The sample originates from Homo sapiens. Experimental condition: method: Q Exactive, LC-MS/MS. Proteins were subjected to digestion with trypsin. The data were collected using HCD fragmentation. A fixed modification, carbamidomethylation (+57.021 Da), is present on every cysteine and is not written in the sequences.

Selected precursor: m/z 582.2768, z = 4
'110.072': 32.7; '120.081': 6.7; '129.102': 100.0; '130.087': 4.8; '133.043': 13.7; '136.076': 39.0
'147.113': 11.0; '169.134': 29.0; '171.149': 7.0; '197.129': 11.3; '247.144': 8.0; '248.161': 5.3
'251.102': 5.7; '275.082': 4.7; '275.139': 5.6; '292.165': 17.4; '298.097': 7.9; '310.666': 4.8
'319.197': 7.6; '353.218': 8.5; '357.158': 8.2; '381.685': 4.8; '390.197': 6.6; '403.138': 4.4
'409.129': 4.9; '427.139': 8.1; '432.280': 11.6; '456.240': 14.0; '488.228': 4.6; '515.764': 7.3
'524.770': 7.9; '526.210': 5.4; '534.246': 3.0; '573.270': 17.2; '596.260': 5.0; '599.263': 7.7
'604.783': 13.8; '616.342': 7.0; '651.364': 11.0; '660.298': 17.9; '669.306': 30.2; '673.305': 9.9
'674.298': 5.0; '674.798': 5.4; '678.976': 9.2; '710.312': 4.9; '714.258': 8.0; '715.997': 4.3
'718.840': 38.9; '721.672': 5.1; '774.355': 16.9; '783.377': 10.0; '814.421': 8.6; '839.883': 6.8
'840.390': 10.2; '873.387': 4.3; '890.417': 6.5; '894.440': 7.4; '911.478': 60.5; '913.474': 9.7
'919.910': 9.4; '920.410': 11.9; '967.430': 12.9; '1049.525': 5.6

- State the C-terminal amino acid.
  Lysine, i.e. K.

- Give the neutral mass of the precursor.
  2325.078 Da, i.e. (m/z − 1.00728) × 4.

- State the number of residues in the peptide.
  The peptide has 18 residues.

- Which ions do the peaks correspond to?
  147.113 y1 +K, 651.364 y5, 814.421 y6 +Y, 911.478 y7 +P, 456.240 y7^2+, 524.770 y8^2+ +H, 604.783 y9^2+ +C, 669.306 y10^2+ +E, 718.840 y11^2+ +V, 839.883 y13^2+ +NQ, 919.910 y14^2+ +C, 678.976 y16^3+ +PV, 721.672 y17^3+ +K, 292.165 b2 +YK, 381.685 b6^2+, 890.417 b7 +Q, 129.102 y1-H2O, 130.087 y1-NH3, 894.440 y7-NH3, 515.764 y8-H2O^2+, 660.298 y10-H2O^2+, 774.355 y12-NH3^2+, 275.139 b2-NH3, 873.387 b7-NH3, 169.134 internal-PV-CO, 197.129 internal-PV, 275.082 internal-CN, 298.097 internal-CH, 357.158 internal-PVC, 403.138 internal-CNQ, 409.129 internal-ECH-H2O, 427.139 internal-ECH, 526.210 internal-VECH, 599.263 internal-PVCNQ, 110.072 immonium H, 120.081 immonium F, 133.043 immonium C(cam), 136.076 immonium Y, 840.390 y13^2+ 13C, 920.410 y14^2+ 13C

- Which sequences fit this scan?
  YKPVCNQVECHPYFNRSK
Estimated confidence: almost certain
Other candidates: none

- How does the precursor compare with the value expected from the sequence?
  Error -0.1 ppm vs. calculated m/z 582.2768.

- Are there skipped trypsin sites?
  The missed-cleavage count is 1, with no cut after R16.